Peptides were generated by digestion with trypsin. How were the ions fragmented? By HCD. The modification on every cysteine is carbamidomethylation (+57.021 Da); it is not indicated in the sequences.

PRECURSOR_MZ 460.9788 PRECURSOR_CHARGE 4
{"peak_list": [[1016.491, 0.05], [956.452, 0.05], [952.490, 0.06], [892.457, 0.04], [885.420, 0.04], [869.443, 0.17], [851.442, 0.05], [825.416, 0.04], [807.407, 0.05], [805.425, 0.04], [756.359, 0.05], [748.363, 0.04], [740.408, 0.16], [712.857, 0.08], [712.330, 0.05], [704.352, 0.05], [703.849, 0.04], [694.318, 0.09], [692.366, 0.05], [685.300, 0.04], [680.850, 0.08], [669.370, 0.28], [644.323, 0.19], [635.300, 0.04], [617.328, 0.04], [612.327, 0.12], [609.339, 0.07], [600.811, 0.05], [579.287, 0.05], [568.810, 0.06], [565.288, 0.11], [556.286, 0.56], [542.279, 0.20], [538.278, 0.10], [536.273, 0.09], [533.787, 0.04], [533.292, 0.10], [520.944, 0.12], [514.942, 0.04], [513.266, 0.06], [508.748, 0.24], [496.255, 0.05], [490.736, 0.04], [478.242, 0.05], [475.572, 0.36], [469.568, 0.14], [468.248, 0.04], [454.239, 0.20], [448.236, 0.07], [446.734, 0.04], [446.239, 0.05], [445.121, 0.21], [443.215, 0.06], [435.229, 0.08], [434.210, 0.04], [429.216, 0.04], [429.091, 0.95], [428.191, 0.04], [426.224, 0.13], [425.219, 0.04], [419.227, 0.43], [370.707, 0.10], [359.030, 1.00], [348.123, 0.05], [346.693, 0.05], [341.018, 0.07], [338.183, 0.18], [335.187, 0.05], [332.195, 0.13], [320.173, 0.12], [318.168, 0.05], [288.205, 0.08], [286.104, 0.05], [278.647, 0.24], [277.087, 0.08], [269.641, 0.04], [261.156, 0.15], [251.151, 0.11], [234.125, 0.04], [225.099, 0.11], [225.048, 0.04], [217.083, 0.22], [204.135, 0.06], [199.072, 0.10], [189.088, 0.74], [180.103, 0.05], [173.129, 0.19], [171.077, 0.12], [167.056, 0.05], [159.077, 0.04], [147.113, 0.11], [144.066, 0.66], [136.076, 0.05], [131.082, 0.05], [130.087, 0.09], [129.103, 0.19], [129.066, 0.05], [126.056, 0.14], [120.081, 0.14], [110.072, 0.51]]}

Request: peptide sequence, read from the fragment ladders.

Precursor record: m/z 460.9788 | charge 4+ | neutral mass 1839.886 Da.

y ions, from the C-terminus, starting at water plus a proton (19.018):
y1 147.113: +128.095 = K
y2 204.135: +57.022 = G
y3 261.156: +57.021 = G
y4 332.195: +71.039 = A
y5 419.227: +87.032 = S
y6 556.286: +137.059 = H
y7 669.370: +113.084 = L/I
y8 740.408: +71.038 = A
y9 869.443: +129.035 = E
y10 1016.491: +147.048 = M(+15.99)
What remains between the final y ion and the whole peptide (MH+)? 824.40 = an unread stretch

b ladder (N-terminus first), start = proton (1.007):
b2 217.083: +216.076 = possibly D + T, or E + S (order not shown)
b(n) 712.330: +495.247 = an unread stretch
b(n) 825.416: +113.086 = L/I

Partial sequence: <216.076><495.247>LM[+15.9949]EALHSAGGK. Mass does not tell L from I, so L stands for either.

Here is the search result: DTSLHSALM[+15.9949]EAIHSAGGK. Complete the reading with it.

- DT: calculated 216.075, observed 216.076
- SLHSA: calculated 495.244, observed 495.247
Peptide mass: 1839.879 Da (calculated).

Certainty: 99%
Identified fragments:
- a2, 189.088
- y6, 556.286
- imm(H), 110.072
- y5, 419.227
- y14+++, 475.572
- y7, 669.370
- y10++, 508.748
- y6++, 278.647
- b2, 217.083
- y16+++, 542.279
- y13++, 644.323
- y1-H2O, 129.103
- int SLH, 338.183
- y9, 869.443
- y8, 740.408
- y3, 261.156
- y4, 332.195
- y9-H2O++, 426.224
- y13-CH4SO++, 612.327
- int SLH-H2O, 320.173
- y1, 147.113
- int LH, 251.151
- int HS, 225.099
- y11++, 565.288
- b2-H2O, 199.072
- y11-CH4SO++, 533.292
- y6-H2O, 538.278
- y8++, 370.707
- b7-H2O, 694.318
- y1-NH3, 130.087
- y14-CH4SO++, 680.850
- int M[+15.9949]E, 277.087
- y9++, 435.229
- y14++, 712.857
- y12-CH4SO++, 568.810
- y2, 204.135
- y10-CH4SO, 952.490
- y15+++, 513.266
- int AG, 129.066
- b8-H2O, 807.407
- y7++, 335.187
- int M[+15.9949]EA, 348.123
- y3++, 131.082
- b7, 712.330
- y12++, 600.811
- y14-H2O++ iso1, 704.352
- y10, 1016.491
- y9-H2O, 851.442
- b3-H2O, 286.104
- y14-H2O++, 703.849
- int SA, 159.077
- int SLHS, 425.219
- b8, 825.416
- y6-H2O++, 269.641